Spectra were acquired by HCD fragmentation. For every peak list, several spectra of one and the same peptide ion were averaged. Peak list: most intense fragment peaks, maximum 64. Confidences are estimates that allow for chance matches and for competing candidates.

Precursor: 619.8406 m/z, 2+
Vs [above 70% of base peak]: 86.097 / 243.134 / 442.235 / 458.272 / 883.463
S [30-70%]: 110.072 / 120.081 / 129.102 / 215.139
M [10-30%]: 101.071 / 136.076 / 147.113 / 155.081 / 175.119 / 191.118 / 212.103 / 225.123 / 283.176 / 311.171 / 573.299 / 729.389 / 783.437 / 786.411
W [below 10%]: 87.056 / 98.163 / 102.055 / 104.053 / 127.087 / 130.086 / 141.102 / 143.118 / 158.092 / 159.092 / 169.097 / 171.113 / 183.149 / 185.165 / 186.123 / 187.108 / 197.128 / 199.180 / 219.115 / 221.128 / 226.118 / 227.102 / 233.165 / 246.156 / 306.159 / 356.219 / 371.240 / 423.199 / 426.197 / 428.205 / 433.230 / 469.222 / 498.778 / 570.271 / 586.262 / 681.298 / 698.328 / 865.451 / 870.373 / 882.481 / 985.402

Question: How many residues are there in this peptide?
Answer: A total of 12 residues.

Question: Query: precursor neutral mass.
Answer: Result 1237.667 Da; calc: (m/z − 1.00728) × 2.

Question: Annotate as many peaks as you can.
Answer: 86.097 -> imm. L/I; 102.055 -> a1; 127.087 -> int. PG-CO; 155.081 -> int. PG; 158.092 -> y1-NH3; 175.119 -> y1; 197.128 -> int. PV; 212.103 -> int. PGG; 215.139 -> a2; 225.123 -> b2-H2O; 243.134 -> b2; 311.171 -> int. PGGV; 356.219 -> b3; 371.240 -> y3; 426.197 -> int. PGGVN[Deamidated]; 433.230 -> y9-H2O²⁺; 442.235 -> y9²⁺; 458.272 -> y4; 498.778 -> y10²⁺; 573.299 -> y5; 729.389 -> y7; 786.411 -> y8; 865.451 -> y9-H2O; 883.463 -> y9

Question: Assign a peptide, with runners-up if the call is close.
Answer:
#1 ELIPGGVN[Deamidated]SPVR	very high, 99%

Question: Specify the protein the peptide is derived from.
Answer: Glutamate-1-semialdehyde 2,1-aminomutase (hemL, P23893), residues 13 to 24.

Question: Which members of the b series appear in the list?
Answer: b2 and b3.

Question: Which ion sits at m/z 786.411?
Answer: m/z 786.411 represents y8, namely the last 8 residues (GGVNSPVR), charge 1+.

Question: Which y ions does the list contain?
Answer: y1, y3, y4, y5, y7, y8, y9 and y10.